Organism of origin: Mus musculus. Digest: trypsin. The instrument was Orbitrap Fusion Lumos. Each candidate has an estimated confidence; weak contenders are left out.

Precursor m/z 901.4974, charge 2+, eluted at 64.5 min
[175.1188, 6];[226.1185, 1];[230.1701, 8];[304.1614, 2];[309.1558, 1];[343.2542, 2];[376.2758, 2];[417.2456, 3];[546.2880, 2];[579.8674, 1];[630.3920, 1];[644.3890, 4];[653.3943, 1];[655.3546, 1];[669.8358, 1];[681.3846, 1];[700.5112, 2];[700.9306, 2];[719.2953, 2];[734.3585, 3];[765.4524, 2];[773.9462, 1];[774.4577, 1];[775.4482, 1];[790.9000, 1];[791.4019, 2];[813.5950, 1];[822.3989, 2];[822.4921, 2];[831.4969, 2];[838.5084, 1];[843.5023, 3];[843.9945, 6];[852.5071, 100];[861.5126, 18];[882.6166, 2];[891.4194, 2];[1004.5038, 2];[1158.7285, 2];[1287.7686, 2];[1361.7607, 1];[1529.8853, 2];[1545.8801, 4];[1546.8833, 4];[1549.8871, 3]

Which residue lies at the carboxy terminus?
R = arginine.

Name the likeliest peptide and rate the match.
[TMT6plex]-LK[TMT6plex]LS[Phospho]FEEIER [0.99]

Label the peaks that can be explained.
precursor-H3PO4++ (852.5071) | cleaved tag (230.1701) | y1+ (175.1188) | b7-H3PO4++ (644.3890) | y3+ (417.2456) | b9-H3PO4++ (765.4524) | b2+ (700.5112) | y4+ (546.2880) | y8-H3PO4+ (1004.5038) | b4-H3PO4+ (882.6166) | b8-H3PO4++ (700.9306) | y2+ (304.1614) | b9-H3PO4+ (1529.8853) | b6-H3PO4+ (1158.7285) | y6+ (822.3989) | b1+ (343.2542) | y7-H3PO4+ (891.4194) | b7-H3PO4+ (1287.7686) | b3+ (813.5950) | y9-H3PO4+ (1361.7607) | y9-H3PO4++ (681.3846) | b6-H3PO4++ (579.8674)

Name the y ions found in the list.
y1, y2, y3, y4 and y6.